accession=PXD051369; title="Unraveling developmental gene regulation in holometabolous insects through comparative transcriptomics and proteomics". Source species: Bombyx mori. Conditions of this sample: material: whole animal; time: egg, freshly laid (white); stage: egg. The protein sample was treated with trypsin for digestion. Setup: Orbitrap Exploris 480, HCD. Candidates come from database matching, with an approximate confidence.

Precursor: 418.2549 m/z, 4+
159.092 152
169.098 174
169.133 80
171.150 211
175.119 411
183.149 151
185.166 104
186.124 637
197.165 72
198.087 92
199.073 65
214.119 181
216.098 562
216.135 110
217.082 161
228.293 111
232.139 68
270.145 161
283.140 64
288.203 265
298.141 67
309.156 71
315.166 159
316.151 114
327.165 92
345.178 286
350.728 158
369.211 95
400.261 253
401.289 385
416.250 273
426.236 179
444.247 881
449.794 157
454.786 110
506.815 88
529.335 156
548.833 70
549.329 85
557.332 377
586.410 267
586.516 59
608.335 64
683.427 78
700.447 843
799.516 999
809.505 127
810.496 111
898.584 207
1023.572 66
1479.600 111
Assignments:
175.119	y1
186.124	int. NV-CO
198.087	int. TN-H2O
199.073	int. SE-H2O
214.119	int. NV
216.098	int. TN
216.135	b2
217.082	int. SE
288.203	y2
298.141	int. SEV-H2O
315.166	int. TNV
316.151	int. SEV
327.165	b3-H2O
345.178	b3
350.728	y5^2+
400.261	y6^2+
401.289	y3
416.250	a4
426.236	b4-H2O
444.247	b4
449.794	y7^2+
506.815	y8^2+
529.335	a5
548.833	y9-NH3^2+
557.332	b5
586.410	y4
683.427	y5-NH3
700.447	y5
799.516	y6
898.584	y7
Top candidate: KSEVITNVVNK[Carbamidomethyl]LIR
Est. probability: 0.90
Modified residues: carbamidomethylation on K11; Measured neutral mass: 1668.990 Da